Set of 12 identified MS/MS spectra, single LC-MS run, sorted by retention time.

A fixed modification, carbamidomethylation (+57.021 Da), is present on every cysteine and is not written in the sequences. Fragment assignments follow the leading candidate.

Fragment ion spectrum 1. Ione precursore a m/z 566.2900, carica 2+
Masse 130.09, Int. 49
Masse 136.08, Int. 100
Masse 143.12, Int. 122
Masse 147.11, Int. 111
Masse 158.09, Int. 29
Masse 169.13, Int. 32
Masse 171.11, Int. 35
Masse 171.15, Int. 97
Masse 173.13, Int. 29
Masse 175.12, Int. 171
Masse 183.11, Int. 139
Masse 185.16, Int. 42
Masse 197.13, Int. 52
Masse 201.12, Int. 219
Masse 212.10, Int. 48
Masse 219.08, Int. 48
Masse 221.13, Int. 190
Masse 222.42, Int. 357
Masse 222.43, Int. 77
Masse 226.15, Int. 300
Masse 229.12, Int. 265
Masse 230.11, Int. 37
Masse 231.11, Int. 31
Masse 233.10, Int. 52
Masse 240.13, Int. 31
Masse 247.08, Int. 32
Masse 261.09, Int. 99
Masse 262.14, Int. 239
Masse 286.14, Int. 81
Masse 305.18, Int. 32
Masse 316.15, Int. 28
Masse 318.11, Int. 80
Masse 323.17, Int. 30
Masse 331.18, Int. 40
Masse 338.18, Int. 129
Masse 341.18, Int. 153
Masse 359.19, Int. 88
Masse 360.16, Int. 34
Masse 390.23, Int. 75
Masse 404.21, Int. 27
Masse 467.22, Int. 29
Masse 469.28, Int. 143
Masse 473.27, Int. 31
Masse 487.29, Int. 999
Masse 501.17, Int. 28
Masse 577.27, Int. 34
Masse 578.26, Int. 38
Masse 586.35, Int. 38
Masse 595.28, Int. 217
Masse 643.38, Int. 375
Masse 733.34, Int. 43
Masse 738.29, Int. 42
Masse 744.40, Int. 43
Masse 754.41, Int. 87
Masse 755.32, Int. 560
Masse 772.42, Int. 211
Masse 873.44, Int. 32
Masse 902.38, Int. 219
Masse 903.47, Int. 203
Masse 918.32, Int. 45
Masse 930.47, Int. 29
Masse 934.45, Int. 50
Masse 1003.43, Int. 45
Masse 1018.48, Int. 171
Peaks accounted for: y4 at 487.29, y6 at 643.38, int PK at 226.15, b2 at 229.12, y2 at 262.14, a2 at 201.12, y7 at 772.42, y8 at 903.47, y9 at 1018.48, int PKD at 341.18, y4-18 at 469.28, y1 at 147.11, int ME at 261.09, y7-18 at 754.41, int EGV at 286.14, int MEG at 318.11, y3 at 390.23, int VP at 197.13, int ME-28 at 233.10, y1-17 at 130.09, int DM-28 at 219.08, y5 at 586.35, b3 at 360.16, int DM at 247.08, int VP-28 at 169.13
Candidate: LDMEGVPKDK (0.99)
Order taken from the database: none
Probable co-eluting peptide: GATFCQEYR, 2+, precursor 566.25. Ions: y1 at 175.12, b3 at 230.11, y2 at 338.18, y3 at 467.22, y4 at 595.28, y5 at 755.32, y6 at 902.38, y7 at 1003.43

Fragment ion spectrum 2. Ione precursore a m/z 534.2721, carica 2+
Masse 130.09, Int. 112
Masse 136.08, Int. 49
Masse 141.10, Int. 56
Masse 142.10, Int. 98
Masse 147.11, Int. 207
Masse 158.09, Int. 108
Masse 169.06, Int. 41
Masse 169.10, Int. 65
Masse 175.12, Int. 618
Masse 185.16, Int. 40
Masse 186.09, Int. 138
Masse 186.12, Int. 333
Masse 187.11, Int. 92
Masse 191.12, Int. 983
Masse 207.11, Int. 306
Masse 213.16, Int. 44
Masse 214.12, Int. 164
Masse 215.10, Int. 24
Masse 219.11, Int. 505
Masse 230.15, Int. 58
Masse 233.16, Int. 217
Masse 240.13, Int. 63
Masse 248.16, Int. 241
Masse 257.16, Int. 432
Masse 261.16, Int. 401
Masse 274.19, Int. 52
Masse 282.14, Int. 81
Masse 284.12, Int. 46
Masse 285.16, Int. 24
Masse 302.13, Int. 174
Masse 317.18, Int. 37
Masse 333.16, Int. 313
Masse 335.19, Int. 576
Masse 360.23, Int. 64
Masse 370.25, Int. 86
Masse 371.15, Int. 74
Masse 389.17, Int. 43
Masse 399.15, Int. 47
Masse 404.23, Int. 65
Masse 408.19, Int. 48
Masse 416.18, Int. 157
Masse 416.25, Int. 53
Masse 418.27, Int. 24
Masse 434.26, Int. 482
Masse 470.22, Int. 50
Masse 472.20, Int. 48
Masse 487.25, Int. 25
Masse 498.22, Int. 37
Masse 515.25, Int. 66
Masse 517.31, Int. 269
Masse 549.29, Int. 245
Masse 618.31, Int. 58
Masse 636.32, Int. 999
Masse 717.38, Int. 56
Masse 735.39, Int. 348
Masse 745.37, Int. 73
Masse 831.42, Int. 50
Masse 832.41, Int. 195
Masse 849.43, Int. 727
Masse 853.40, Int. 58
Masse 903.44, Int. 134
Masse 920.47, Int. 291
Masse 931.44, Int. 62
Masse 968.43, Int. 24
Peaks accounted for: y6 at 636.32, a2 at 191.12, y8 at 849.43, y3 at 335.19, b2 at 219.11, y4 at 434.26, y7 at 735.39, int NV-28 at 186.12, b3 at 333.16, y9 at 920.47, y5 at 549.29, y2 at 248.16, y1 at 147.11, y8-17 at 832.41, int VSD at 302.13, int NV at 214.12, int NVSD at 416.18, int AN at 186.09, y9-17 at 903.44, y1-17 at 130.09, int AN-28 at 158.09, int VS at 187.11, int VS-18 at 169.10, y2-18 at 230.15, y6-18 at 618.31, y7-18 at 717.38, y4-18 at 416.25, y8-18 at 831.42, int VSD-18 at 284.12, int SDVS at 389.17, y3-18 at 317.18, int ANV at 285.16, int DV at 215.10
Candidate: FANVSDVSTK (0.99)
Order taken from the database: none

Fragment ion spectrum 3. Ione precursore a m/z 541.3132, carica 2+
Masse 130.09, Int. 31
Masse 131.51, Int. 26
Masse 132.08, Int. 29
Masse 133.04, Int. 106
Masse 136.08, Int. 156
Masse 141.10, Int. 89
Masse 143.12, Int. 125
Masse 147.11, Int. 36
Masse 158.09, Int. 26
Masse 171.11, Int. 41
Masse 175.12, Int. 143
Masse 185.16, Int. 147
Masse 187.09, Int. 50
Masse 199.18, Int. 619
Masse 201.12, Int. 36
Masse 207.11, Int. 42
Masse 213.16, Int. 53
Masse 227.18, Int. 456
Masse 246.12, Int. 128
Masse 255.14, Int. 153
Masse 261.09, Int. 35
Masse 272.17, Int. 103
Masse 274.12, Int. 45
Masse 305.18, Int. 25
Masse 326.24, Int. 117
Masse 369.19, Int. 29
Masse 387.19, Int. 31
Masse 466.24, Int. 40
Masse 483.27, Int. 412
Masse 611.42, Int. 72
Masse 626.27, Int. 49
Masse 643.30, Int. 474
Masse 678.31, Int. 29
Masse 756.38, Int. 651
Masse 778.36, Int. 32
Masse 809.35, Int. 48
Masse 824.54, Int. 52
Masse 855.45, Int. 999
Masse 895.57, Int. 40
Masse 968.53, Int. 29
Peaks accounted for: y7 at 855.45, y6 at 756.38, a2 at 199.18, y5 at 643.30, b2 at 227.18, y4 at 483.27, y2-17 at 255.14, int IV-28 at 185.16, y1 at 175.12, b3 at 326.24, immonium C(cam) at 133.04, y2 at 272.17, int IV at 213.16, y5-17 at 626.27, int IC at 274.12, y4-17 at 466.24, y3-17 at 369.19, y8 at 968.53, y1-17 at 158.09
Candidate: IIVICPNPR (0.99)
Order taken from the database: P6-N7

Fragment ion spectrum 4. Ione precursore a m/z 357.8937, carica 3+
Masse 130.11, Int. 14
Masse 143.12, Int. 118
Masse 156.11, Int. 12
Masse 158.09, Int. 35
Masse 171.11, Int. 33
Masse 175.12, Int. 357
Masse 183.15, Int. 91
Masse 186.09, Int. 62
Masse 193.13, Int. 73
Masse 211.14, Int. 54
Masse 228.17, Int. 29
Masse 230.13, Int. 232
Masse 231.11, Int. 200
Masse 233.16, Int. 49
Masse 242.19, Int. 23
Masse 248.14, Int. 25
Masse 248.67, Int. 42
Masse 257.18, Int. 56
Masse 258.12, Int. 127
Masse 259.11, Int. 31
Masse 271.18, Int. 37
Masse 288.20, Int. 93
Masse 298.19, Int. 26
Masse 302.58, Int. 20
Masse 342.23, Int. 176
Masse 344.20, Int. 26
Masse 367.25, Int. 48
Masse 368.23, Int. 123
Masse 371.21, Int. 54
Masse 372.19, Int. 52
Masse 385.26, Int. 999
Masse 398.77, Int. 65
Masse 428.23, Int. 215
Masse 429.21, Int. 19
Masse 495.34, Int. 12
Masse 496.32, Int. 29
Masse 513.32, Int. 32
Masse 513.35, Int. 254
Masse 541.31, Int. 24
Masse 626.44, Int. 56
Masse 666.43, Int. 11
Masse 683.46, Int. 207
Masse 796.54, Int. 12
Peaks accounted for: y3 at 385.26, y1 at 175.12, y4 at 513.35, b4-18 at 428.23, y6 at 683.46, y6^2 at 342.23, b2-18 at 258.12, y3-17 at 368.23, int LG-28 at 143.12, y2 at 288.20, int PL-28 at 183.15, y3^2 at 193.13, y7^2 at 398.77, y4^2 at 257.18, y5 at 626.44, int PL at 211.14, b3-18 at 371.21, b3-17 at 372.19, y3-18 at 367.25, y4-17^2 at 248.67, y2-17 at 271.18, y1-17 at 158.09, int LG at 171.11, b2-17 at 259.11, y4-17 at 496.32, a2 at 248.14, b5-18 at 541.31, int LK at 242.19, b4-17 at 429.21, y7 at 796.54, y4-18 at 495.34, y6-17 at 666.43
Candidate: QFLGLKPLR (0.99)
Order taken from the database: Q1-F2

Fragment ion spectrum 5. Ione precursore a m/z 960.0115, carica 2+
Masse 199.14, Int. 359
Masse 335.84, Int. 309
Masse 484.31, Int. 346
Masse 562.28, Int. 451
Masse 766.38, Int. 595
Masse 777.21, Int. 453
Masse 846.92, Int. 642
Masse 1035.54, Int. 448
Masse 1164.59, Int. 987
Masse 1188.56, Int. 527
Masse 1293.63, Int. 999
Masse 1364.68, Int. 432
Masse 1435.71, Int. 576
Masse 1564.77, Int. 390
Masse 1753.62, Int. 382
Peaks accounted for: y12 at 1293.63, y11 at 1164.59, y16^2 at 846.92, y7 at 766.38, y14 at 1435.71, y10 at 1035.54, y13 at 1364.68, y15 at 1564.77, b4 at 484.31
Candidate: LLKEAAEEGLVSSSQMVK (0.90)
Order taken from the database: G9-V11, S12-K18

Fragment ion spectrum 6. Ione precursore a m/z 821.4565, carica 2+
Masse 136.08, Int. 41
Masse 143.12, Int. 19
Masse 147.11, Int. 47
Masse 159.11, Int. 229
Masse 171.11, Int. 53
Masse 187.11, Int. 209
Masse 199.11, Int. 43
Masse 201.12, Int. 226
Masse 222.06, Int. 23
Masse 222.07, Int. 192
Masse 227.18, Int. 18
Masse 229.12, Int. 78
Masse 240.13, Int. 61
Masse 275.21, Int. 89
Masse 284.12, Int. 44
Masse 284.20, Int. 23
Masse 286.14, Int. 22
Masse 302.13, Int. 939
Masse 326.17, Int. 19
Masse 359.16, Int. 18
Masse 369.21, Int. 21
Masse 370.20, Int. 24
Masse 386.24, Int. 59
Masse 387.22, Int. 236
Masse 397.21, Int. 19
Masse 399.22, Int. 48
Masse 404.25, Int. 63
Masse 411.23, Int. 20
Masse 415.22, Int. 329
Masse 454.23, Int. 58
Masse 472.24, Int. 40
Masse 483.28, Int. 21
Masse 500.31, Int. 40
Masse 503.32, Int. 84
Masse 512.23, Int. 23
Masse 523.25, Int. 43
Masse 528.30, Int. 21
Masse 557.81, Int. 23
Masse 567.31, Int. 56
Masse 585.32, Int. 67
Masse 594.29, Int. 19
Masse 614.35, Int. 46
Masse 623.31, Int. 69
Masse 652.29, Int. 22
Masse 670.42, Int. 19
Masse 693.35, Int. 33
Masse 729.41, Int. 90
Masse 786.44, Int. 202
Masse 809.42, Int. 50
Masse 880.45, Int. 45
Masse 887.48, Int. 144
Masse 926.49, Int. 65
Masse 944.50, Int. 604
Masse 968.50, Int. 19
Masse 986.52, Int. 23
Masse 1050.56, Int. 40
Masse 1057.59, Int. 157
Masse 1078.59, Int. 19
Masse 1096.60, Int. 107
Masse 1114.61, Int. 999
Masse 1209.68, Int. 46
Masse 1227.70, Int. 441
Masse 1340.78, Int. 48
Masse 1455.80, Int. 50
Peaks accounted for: y11 at 1114.61, b3 at 302.13, y9 at 944.50, y12 at 1227.70, b4 at 415.22, y3-17 at 387.22, a2 at 159.11, int DI-28 at 201.12, b2 at 187.11, y7 at 786.44, y10 at 1057.59, y8 at 887.48, y11-18 at 1096.60, y6 at 729.41, y2 at 275.21, y4 at 503.32, int DI at 229.12, b6 at 585.32, y9-18 at 926.49, y3 at 404.25, y3-18 at 386.24, b6-18 at 567.31, int IG at 171.11, y14 at 1455.80, int DIIG at 399.22, y13 at 1340.78, y1 at 147.11, y12^2 at 614.35, y12-18 at 1209.68, b3-18 at 284.12, a5 at 500.31, y11^2 at 557.81, int IIG at 284.20, b5 at 528.30, int IG-28 at 143.12, int PEV at 326.17, b4-18 at 397.21, int II at 227.18
Candidate: SVDIIGLGTGPEVEKK (0.99)
Order taken from the database: S1-V2, P11-E12

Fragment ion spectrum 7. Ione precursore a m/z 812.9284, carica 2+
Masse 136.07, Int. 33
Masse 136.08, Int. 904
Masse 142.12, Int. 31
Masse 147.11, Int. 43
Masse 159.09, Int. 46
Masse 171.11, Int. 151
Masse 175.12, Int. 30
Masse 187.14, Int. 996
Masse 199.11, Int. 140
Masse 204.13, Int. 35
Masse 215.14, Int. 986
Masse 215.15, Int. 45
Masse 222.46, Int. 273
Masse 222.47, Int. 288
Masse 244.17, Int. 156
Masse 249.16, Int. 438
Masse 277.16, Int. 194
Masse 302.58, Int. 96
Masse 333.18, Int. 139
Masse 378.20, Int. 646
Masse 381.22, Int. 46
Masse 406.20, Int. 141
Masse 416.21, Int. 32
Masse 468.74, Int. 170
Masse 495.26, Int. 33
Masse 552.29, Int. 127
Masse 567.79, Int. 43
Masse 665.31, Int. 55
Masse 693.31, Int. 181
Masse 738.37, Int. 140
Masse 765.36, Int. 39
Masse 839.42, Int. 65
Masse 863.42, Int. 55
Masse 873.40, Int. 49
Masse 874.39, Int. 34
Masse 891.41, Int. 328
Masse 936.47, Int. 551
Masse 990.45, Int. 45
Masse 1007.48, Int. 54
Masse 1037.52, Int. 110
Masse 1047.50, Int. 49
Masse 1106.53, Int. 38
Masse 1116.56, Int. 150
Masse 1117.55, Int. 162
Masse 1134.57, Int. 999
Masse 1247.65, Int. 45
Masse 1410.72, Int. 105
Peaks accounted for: y10 at 1134.57, a2 at 187.14, b2 at 215.14, immonium Y at 136.08, b3 at 378.20, y8 at 936.47, int IY-28 at 249.16, int IY at 277.16, int PTWGNH at 693.31, y8^2 at 468.74, y10-17 at 1117.55, y2 at 244.17, int PT-28 at 171.11, y10-18 at 1116.56, y6 at 738.37, int PT at 199.11, y5 at 552.29, y9 at 1037.52, y12 at 1410.72, y7 at 839.42, y3 at 381.22, immonium W at 159.09, y11 at 1247.65, y1 at 147.11, y10^2 at 567.79, y4 at 495.26
Candidate: TIYLPTPTWGNHPK (0.99)
Order taken from the database: T1-I2

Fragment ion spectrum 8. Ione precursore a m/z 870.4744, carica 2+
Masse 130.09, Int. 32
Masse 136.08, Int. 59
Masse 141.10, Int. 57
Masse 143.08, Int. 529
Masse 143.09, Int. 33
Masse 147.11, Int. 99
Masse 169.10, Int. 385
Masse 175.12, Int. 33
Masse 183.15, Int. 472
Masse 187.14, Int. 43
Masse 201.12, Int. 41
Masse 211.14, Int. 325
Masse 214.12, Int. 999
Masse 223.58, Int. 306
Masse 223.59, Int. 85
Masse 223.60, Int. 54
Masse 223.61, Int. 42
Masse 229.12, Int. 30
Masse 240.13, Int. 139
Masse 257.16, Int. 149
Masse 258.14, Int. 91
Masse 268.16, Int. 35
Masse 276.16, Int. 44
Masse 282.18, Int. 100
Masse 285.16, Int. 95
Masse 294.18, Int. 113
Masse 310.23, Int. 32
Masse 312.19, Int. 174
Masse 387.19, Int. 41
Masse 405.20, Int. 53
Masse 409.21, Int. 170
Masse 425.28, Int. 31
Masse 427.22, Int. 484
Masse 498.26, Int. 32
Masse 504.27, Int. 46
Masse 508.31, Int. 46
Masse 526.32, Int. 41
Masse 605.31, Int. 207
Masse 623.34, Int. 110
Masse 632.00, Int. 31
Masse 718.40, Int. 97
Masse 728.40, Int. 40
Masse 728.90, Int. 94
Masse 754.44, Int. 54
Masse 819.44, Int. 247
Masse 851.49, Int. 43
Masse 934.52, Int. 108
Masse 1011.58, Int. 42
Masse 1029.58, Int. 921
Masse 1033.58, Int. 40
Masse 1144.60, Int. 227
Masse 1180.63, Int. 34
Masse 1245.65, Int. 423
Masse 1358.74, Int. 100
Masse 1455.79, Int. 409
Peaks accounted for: b3 at 214.12, y9 at 1029.58, b2 at 143.08, int PLTD at 427.22, int PL-28 at 183.15, y11 at 1245.65, y13 at 1455.79, int AP at 169.10, int PL at 211.14, y7 at 819.44, y10 at 1144.60, y5 at 605.31, int PLT at 312.19, a4 at 257.16, int AAP at 240.13, int PLT-18 at 294.18, y12 at 1358.74, int APL at 282.18, y1 at 147.11, y6 at 718.40, b4 at 285.16, y2-18 at 258.14, int AP-28 at 141.10, y3 at 405.20, y4 at 504.27, y2 at 276.16, y9-18 at 1011.58, int TV at 201.12, int PITLT at 526.32, y3-18 at 387.19, y13^2 at 728.40, y1-17 at 130.09, int PITL at 425.28, int VE at 229.12
Candidate: AAAAPLTDPITLTVEEK (0.99)
Order taken from the database: P9-I10

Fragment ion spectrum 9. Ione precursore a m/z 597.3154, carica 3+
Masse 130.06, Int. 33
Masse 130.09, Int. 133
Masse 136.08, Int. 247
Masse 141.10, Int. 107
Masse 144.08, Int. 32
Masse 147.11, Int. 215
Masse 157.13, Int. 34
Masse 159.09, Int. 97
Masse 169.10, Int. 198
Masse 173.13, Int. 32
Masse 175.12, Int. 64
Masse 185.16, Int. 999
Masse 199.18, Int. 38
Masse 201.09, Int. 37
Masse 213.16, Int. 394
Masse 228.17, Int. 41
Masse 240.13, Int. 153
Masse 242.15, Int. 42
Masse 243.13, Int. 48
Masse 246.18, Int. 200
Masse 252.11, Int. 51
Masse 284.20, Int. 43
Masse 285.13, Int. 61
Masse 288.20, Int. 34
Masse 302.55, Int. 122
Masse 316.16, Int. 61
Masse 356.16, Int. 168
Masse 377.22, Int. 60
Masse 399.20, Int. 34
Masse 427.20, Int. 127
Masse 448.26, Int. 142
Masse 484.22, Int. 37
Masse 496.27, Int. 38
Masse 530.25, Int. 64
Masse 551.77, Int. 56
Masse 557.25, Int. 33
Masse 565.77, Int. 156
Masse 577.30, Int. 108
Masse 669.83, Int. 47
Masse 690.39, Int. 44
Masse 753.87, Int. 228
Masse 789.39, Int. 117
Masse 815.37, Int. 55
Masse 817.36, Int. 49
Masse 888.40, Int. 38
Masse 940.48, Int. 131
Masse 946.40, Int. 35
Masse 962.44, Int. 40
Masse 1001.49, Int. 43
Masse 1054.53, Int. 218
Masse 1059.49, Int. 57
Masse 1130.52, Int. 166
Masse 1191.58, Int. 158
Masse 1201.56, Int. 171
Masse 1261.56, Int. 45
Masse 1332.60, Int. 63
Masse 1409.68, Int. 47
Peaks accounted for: a2 at 185.16, b2 at 213.16, immonium Y at 136.08, y13^2 at 753.87, y9 at 1054.53, y1 at 147.11, y2 at 246.18, int AP at 169.10, y10 at 1191.58, int APA at 240.13, y4 at 448.26, y1-17 at 130.09, y8 at 940.48, y14^2 at 789.39, y5 at 577.30, int AP-28 at 141.10, int PAF at 316.16, int FH at 285.13, y3 at 377.22, int HN at 252.11, int LE at 243.13, y11^2 at 669.83, y12 at 1409.68, y6 at 690.39, b3 at 284.20, y2-18 at 228.17, int EA at 201.09
Candidate: VIAPAFHNSYLEAMVK (0.99)
Order taken from the database: V1-I2, S9-Y10

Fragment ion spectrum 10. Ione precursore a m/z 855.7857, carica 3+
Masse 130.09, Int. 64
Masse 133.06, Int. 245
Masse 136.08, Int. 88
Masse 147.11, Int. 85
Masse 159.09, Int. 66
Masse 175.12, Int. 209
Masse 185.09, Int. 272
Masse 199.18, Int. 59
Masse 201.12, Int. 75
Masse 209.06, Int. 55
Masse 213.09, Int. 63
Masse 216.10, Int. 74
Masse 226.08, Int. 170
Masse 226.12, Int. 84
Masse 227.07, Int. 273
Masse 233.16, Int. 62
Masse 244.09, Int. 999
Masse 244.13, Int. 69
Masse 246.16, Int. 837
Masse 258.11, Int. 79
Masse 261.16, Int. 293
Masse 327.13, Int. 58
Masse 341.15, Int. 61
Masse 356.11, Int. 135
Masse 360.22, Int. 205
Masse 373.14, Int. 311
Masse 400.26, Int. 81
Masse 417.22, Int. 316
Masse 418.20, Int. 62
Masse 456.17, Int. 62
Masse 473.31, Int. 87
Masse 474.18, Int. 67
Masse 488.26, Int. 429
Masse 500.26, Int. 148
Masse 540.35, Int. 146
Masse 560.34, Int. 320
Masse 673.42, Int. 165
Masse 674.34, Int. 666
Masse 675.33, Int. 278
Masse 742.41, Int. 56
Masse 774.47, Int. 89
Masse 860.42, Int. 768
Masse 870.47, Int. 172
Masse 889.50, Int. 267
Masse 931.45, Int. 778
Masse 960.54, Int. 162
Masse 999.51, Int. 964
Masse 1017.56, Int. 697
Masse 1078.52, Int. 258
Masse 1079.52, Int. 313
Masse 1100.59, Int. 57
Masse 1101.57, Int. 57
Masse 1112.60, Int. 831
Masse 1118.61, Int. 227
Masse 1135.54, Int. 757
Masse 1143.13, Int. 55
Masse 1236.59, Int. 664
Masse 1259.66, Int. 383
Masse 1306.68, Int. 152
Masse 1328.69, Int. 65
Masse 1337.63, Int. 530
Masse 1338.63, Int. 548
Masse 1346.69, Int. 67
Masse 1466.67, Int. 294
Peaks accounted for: int GAD at 244.09, b9 at 999.51, b10 at 1112.60, y10 at 1017.56, b11 at 1259.66, y5 at 560.34, int DQE at 373.14, y2 at 261.16, y8 at 889.50, y11 at 1118.61, y3 at 360.22, b8 at 870.47, y6 at 673.42, y9 at 960.54, y13 at 1306.68, b9^2 at 500.26, b5 at 540.35, y7 at 774.47, y4 at 473.31, y1 at 147.11, y2-17 at 244.13, b12 at 1346.69, b12-18 at 1328.69, y1-17 at 130.09, y11-18 at 1100.59, b7 at 742.41
Candidate: KGLLQSDQELFSTTGADTISIVNK (0.99)
Order taken from the database: K1-Q5, S6-D7

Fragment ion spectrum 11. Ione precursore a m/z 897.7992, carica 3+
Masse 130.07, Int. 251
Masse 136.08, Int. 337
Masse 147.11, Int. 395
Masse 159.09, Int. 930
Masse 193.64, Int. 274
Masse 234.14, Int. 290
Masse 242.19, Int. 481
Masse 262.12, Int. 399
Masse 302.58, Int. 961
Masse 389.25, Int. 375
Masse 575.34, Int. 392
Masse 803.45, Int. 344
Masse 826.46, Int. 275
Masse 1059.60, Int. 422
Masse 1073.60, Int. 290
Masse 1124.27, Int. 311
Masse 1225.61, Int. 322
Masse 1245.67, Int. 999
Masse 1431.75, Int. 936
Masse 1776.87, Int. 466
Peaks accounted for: y12 at 1245.67, y13 at 1431.75, immonium W at 159.09, b2 at 242.19, y16 at 1776.87, y10 at 1059.60, int FN at 262.12, y1 at 147.11, y5 at 575.34, b3 at 389.25, y7 at 803.45, y22^2 at 1225.61, y2 at 234.14
Candidate: LKFNVDVVESEWGEGAKLDVLESK (0.90)
Order taken from the database: L1-K2, N4-V8, E9-E11, G13-E14, G15-K17, L18-D19, V20-E22

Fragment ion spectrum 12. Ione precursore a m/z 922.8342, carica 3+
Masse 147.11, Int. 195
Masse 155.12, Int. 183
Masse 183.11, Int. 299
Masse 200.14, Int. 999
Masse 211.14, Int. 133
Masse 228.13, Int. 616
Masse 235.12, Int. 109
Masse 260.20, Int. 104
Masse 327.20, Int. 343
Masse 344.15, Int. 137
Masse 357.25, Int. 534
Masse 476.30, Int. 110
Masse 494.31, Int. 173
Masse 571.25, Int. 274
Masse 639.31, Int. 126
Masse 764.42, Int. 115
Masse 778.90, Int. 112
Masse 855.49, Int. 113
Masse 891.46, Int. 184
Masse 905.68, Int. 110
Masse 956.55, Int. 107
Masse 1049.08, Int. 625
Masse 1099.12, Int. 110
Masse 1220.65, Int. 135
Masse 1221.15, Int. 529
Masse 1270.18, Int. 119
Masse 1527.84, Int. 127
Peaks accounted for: a2 at 200.14, y18^2 at 1049.08, b2 at 228.13, y3 at 357.25, b3 at 327.20, y1 at 147.11, y4 at 494.31, int VDE at 344.15, y21^2 at 1220.65, int PL at 211.14, y14 at 1527.84, y22^2 at 1270.18, y14^2 at 764.42, y4-18 at 476.30, int HP at 235.12, y2 at 260.20
Candidate: NLVDEVWINRPPEEINAVIAHPLK (0.90)
Order taken from the database: N1-L2, D4-V6, W7-R10, P11-A20

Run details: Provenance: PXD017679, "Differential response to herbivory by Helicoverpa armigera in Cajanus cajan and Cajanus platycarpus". Source species: Cajanus cajan. Leaf protein extraction, FASP digestion with trypsin, C18 stage-tip cleanup, LC-MS/MS on Q Exactive HF. Sample conditions: material: leaf. Proteolysis: trypsin. Run on Q Exactive HF.